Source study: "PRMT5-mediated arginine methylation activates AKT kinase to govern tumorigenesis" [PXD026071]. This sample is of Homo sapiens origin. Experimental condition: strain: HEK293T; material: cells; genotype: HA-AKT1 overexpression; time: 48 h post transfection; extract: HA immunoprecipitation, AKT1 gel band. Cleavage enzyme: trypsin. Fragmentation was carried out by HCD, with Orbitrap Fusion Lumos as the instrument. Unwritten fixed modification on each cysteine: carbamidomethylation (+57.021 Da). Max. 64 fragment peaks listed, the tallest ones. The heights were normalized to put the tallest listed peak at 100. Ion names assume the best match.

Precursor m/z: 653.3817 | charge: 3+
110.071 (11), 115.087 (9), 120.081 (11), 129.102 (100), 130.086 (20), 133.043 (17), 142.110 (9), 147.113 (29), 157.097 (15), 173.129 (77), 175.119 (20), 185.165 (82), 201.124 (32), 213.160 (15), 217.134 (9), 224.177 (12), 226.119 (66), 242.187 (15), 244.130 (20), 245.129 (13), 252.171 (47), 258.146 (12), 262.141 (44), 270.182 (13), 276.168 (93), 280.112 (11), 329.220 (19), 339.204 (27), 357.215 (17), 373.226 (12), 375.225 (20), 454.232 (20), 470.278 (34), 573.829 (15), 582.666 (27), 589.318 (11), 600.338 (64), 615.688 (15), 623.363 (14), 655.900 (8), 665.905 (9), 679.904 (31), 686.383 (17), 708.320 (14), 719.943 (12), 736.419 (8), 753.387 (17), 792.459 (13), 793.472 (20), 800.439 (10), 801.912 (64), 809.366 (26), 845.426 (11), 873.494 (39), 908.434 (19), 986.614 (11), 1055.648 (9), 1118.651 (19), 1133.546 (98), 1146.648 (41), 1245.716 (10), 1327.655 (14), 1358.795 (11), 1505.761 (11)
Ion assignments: y1 +K at 147.113; y2 +D at 262.141; y3 +I at 375.225; y5 +PQ at 600.338; y6++ +I at 357.215; y11++ at 655.900; y12++ +K at 719.943; y13++ +F at 793.472; y14++ +C at 873.494; y14+++ at 582.666; y15+++ +V at 615.688; b2 +LV at 213.160; b10 at 1245.716; b10++ at 623.363; b11 +I at 1358.795; b11++ at 679.904; b13++ +PQ at 792.459; y1-H2O at 129.102; y1-NH3 at 130.086; y2-H2O at 244.130; a2 at 185.165; internal IPQ at 339.204; internal PQID at 454.232; immonium F at 120.081; immonium C(cam) at 133.043
Suggested sequence: LVCFKKRIEAIPQIDK
Estimated confidence: 0.99
Mods: only the fixed ones
Elemental formula: C89H152N24O23S
Calculated mass: 1957.1183 Da
Intensity explained: 42%
Cleavages seen: 10 of 15
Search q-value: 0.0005
Order not fixed by the main ion series: K6-A10, P12-Q13